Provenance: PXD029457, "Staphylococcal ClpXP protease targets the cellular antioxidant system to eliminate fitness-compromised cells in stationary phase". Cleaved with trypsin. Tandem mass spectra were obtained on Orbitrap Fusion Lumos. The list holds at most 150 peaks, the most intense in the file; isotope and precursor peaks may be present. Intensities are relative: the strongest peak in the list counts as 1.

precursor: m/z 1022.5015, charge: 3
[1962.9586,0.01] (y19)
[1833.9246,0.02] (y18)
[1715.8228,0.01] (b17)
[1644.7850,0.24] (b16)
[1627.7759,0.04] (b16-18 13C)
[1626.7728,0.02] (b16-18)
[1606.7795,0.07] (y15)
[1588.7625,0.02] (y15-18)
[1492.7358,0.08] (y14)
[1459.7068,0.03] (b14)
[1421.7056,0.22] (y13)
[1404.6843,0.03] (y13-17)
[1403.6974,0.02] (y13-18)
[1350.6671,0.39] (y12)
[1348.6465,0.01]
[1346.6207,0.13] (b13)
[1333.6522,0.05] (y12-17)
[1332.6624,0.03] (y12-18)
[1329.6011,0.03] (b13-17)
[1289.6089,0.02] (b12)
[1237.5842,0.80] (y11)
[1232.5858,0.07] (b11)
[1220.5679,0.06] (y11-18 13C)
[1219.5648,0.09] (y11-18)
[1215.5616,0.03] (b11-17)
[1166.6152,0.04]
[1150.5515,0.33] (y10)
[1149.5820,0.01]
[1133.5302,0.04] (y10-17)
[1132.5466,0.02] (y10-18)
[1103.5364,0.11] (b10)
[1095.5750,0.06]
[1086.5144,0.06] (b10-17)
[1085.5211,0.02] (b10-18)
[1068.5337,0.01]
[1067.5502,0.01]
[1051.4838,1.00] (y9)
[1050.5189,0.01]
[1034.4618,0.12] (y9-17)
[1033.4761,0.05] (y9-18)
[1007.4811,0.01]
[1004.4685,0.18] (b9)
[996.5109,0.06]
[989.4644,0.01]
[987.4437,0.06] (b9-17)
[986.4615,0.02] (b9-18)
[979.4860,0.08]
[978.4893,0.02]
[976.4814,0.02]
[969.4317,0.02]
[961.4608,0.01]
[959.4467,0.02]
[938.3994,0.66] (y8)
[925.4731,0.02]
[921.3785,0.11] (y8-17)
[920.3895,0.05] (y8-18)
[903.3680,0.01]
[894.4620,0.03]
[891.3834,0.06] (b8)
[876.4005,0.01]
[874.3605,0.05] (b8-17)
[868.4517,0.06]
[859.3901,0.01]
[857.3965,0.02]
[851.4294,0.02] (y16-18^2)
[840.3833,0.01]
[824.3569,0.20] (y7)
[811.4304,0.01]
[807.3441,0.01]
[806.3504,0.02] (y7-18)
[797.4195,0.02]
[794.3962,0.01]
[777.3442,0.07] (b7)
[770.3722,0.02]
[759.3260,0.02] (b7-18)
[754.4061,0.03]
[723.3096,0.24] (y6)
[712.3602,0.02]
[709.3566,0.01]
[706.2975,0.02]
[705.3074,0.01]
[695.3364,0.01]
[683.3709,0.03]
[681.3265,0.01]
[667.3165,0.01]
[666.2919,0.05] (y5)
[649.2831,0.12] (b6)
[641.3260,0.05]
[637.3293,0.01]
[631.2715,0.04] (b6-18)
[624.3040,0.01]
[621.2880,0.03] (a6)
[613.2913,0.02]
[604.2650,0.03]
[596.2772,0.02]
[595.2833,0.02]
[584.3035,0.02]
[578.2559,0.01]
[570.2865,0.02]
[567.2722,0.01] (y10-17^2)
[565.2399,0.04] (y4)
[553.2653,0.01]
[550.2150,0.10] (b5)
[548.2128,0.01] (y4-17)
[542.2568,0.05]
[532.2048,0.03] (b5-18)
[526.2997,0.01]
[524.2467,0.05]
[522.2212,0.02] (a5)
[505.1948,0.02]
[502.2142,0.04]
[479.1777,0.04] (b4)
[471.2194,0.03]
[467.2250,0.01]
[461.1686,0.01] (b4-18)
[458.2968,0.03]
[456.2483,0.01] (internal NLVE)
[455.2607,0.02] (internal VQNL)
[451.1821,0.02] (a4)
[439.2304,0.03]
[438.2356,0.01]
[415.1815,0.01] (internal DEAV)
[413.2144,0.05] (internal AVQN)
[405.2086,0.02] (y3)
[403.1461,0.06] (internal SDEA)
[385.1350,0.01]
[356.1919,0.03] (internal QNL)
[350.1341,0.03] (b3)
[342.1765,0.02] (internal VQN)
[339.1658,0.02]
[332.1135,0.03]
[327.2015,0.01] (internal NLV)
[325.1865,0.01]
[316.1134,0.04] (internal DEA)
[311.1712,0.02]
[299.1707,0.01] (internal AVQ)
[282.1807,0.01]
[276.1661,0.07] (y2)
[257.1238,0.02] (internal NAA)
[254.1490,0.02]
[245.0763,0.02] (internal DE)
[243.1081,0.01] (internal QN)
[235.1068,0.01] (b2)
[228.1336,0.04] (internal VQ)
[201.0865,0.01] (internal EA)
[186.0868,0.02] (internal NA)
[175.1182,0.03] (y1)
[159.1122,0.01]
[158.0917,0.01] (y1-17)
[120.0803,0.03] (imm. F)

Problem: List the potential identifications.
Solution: FSDEAVQNLVEGGLNAALSVINTGTC[+57.0215]ETR (confidence 99%)

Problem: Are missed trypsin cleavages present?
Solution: The peptide contains none.

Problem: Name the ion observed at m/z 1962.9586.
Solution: Peak at m/z 1962.9586, assigned y19: the last 19 residues (EGGLNAALSVINTGTCETR), charge 1+.

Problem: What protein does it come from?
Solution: D-lactate dehydrogenase (ldhD, P72357), residues 300 to 328; number of other genes with the same peptide: 3.

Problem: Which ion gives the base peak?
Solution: The signal at m/z 1051.4838 is annotated y9: the last 9 residues (INTGTCETR), charge 1+.